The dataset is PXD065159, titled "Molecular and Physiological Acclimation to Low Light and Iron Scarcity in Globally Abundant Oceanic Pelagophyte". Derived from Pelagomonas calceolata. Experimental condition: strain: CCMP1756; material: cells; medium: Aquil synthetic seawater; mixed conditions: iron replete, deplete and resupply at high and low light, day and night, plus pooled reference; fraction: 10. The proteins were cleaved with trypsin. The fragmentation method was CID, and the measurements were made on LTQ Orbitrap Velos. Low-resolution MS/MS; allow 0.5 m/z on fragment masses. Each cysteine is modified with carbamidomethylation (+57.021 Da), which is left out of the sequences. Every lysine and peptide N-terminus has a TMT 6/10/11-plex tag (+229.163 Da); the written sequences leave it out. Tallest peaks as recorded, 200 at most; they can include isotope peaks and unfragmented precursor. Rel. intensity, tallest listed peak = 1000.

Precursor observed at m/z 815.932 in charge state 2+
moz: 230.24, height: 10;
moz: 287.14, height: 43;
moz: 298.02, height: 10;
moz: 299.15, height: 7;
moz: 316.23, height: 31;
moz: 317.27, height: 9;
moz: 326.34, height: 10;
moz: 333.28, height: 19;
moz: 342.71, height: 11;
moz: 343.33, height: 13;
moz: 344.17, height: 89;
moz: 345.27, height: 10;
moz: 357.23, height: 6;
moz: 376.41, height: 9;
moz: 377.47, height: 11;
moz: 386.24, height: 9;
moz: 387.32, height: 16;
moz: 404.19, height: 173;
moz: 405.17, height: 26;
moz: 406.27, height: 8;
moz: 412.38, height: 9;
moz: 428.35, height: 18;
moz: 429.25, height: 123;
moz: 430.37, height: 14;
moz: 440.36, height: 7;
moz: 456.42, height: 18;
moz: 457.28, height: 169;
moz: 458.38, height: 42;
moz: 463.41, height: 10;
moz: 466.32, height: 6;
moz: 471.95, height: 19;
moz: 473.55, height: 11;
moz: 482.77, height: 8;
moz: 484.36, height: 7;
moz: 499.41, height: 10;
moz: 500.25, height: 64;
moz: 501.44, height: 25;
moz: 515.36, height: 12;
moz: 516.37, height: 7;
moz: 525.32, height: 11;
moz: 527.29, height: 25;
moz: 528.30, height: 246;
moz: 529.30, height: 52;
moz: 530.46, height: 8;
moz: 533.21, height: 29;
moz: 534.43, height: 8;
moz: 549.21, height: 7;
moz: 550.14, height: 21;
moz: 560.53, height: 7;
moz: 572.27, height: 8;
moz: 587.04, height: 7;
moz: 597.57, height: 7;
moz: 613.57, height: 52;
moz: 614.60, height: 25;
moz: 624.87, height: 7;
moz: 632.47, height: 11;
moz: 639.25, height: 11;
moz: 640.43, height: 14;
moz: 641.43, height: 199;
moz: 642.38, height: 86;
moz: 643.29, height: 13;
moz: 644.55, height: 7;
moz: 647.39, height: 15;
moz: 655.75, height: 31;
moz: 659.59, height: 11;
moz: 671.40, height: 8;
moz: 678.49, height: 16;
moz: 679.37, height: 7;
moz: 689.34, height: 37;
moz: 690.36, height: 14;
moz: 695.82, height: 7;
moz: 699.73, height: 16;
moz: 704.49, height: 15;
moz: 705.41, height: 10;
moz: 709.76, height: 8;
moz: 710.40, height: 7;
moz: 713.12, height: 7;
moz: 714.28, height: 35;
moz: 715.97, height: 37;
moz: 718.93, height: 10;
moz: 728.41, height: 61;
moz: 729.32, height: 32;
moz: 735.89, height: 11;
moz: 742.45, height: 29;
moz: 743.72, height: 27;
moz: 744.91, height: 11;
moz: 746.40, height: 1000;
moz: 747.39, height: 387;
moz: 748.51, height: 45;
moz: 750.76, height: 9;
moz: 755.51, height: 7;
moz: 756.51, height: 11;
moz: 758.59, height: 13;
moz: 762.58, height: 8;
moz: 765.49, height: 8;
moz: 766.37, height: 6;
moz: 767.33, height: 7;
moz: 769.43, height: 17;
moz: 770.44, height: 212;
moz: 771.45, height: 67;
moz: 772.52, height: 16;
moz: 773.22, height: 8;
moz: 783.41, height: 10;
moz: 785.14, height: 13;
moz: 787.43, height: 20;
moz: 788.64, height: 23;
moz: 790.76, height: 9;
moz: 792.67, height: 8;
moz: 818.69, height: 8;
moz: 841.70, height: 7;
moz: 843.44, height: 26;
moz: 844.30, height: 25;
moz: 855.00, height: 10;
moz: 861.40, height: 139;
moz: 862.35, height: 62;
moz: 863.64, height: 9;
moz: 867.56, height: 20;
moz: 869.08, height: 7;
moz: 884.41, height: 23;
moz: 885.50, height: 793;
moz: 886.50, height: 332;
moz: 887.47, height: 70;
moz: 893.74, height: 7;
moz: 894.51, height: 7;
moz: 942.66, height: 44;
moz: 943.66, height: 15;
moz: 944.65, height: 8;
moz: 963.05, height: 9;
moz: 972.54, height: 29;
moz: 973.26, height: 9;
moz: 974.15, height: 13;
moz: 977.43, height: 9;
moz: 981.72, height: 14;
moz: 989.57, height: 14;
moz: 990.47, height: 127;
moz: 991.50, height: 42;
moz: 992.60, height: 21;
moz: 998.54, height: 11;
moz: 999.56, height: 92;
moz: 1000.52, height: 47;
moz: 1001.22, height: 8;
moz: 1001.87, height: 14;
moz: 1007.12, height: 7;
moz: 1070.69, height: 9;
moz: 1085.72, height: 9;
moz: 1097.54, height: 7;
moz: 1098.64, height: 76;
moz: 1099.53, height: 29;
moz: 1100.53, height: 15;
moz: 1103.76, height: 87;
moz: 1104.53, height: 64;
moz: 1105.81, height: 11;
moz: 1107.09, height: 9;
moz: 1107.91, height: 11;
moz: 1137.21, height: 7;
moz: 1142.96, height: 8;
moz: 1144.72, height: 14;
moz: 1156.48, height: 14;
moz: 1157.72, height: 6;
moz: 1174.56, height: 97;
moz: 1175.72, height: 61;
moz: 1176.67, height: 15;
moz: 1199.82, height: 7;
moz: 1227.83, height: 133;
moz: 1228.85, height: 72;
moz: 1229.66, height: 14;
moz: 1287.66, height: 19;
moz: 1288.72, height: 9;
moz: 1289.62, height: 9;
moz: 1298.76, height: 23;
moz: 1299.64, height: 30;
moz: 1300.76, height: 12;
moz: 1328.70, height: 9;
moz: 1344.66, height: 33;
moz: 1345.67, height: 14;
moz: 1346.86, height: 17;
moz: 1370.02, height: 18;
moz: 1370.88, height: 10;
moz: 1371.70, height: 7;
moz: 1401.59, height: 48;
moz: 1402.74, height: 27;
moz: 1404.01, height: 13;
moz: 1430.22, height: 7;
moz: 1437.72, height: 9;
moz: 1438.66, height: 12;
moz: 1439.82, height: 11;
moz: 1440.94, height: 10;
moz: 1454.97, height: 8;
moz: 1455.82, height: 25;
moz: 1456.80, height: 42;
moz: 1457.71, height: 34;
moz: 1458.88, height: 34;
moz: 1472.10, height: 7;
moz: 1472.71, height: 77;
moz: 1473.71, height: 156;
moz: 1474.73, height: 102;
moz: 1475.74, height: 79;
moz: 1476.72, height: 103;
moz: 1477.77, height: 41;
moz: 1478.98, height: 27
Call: GGLALEDGGVEAASR (0.99)
PTMs: only the fixed ones | Theoretical neutral mass: 1629.8525 Da | Explained intensity: 67% | Backbone bonds with an ion: 13 of 14 | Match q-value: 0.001 | Neutral mass: 1629.849 Da | Stretches of unproven order: A13-S14
Explained peaks: y4 = 404.19, y5 = 533.21, y7 = 689.34, y8 = 746.40, y9 = 861.40, y10 = 990.47, y12 = 1174.56, y14 = 1344.66, b1 = 287.14, b2 = 344.17, b3 = 457.28, b4 = 528.30, b5 = 641.43, b6 = 770.44, b7 = 885.50, b8 = 942.66, b9 = 999.56, b10 = 1098.64, b11 = 1227.83, b12 = 1298.76, b14 = 1456.80, y8-H2O = 728.41, y9-H2O = 843.44, y10-H2O = 972.54, a3 = 429.25, a5 = 613.57, a6 = 742.45, y4 isotope = 405.17, b3 isotope = 458.38, b4 isotope = 529.30, b5 isotope = 642.38, y7 isotope = 690.36, y8 isotope = 747.39, b6 isotope = 771.45, y9 isotope = 862.35, b7 isotope = 886.50, b8 isotope = 943.66, y10 isotope = 991.50, b9 isotope = 1000.52, b10 isotope = 1099.53, y12 isotope = 1175.72, b11 isotope = 1228.85, y14 isotope = 1345.67, b14 isotope = 1457.71